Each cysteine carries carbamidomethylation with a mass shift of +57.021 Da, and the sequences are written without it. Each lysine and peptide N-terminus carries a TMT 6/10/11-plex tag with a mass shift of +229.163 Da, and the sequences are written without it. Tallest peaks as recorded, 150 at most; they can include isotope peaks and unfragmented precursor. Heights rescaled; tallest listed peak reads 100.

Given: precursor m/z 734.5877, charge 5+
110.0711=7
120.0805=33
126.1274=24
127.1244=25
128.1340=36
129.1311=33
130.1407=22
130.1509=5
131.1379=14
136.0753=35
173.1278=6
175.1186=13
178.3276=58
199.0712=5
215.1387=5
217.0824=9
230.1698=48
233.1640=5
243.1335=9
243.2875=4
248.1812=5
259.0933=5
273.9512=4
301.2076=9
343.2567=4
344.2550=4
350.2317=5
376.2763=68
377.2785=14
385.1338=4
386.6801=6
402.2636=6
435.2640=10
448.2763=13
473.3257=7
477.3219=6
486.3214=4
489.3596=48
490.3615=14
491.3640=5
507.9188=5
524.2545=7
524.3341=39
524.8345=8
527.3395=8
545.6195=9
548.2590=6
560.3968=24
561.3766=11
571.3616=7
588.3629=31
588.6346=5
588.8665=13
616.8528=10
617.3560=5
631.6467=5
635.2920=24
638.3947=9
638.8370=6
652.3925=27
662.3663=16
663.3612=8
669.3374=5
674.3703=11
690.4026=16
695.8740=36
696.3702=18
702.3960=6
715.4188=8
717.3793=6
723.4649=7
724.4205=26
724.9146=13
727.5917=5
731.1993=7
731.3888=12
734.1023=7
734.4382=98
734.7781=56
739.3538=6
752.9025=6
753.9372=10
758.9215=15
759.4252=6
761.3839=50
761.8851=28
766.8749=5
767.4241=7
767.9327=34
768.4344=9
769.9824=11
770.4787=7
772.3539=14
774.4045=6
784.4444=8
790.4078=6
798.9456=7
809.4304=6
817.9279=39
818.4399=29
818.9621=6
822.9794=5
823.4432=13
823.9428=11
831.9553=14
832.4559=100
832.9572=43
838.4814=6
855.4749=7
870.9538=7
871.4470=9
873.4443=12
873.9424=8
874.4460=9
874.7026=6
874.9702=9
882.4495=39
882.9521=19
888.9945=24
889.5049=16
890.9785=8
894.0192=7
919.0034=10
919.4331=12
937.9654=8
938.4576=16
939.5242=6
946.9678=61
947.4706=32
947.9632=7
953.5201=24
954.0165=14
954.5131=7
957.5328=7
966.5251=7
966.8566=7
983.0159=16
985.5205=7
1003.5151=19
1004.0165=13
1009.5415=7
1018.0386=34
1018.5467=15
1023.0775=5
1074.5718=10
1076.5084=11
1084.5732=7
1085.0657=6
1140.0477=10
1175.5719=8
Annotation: 832.4559 b11^2; 946.9678 y13^2; 761.3839 y10^2; 230.1698 tag ion; 832.9572 b11^2+i; 524.3341 b5^2; 882.4495 y12^2; 817.9279 y11^2; 695.8740 y9^2; 128.1340 tag reporter; 1018.0386 b14^2; 767.9327 b10^2; 120.0805 Imm-F; 129.1311 tag reporter; 947.4706 y13^2+i; 588.3629 b6^2; 761.8851 y10^2+i; 652.3925 b7^2; 724.4205 b9^2; 127.1244 tag reporter; 953.5201 b13^2; 888.9945 b12^2; 635.2920 y5; 126.1274 tag reporter; 130.1407 tag reporter; 882.9521 y12^2+i; 1003.5151 y14^2; 696.3702 y9^2+i; 938.4576 y13-17^2; 690.4026 b4; 1018.5467 b14^2+i; 758.9215 b10-18^2; 954.0165 b13^2+i; 131.1379 tag reporter; 772.3539 y6; 448.2763 b2; 823.4432 b11-18^2; 175.1186 y1; 588.8665 b6^2+i; 1004.0165 y14^2+i; 873.4443 y12-18^2; 823.9428 b11-18^2+i; 1140.0477 y17^2; 1074.5718 b15^2; 545.6195 y11^3; 874.4460 y12-18^2+2i; 768.4344 b10^2+i; 217.0824 internal SE; 301.2076 b1; 243.1335 internal LE; 937.9654 y13-18^2; 715.4188 b9-18^2; 524.8345 b5^2+i; 873.9424 y12-18^2+i; 966.5251 b19^3; 110.0711 Imm-H; 954.5131 b13^2+2i; 966.8566 b19^3+i; 548.2590 y4; 386.6801 y6^2; 759.4252 b10-18^2+i; 638.8370 y8^2; 631.6467 y13^3; 215.1387 internal LE-28; 669.3374 y14^3; 588.6346 y12^3; 259.0933 internal EE; 507.9188 y10^3; 199.0712 internal SE-18; 486.3214 internal KQ
Putative peptide: AFLEKQQSGSELEELMNKFHSMNQR
Assignment confidence: 0.99
Other possibilities: -
Molecular formula: C151[13C]12H261N40[15N]3O48S2
Calculated mass: 3667.9059 Da
Intensity explained: 58%
Bond coverage: 20 of 24
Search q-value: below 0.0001
Protein: Epidermal growth factor receptor kinase substrate 8-like protein 2 (EPS8L2, Q9H6S3)
Organism: Homo sapiens
Measured neutral mass: 3667.902 Da
Order taken from the database: L3-E4, K18-F19, M22-Q24

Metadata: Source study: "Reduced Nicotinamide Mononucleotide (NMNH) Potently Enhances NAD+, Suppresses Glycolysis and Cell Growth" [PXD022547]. The biological source of the sample is Homo sapiens. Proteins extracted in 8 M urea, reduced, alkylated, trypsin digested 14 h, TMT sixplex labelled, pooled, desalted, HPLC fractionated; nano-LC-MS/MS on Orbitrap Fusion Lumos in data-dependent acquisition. Sample details: material: cultured cells. Digest: trypsin. Instrument: Orbitrap Fusion Lumos (fragmentation by HCD).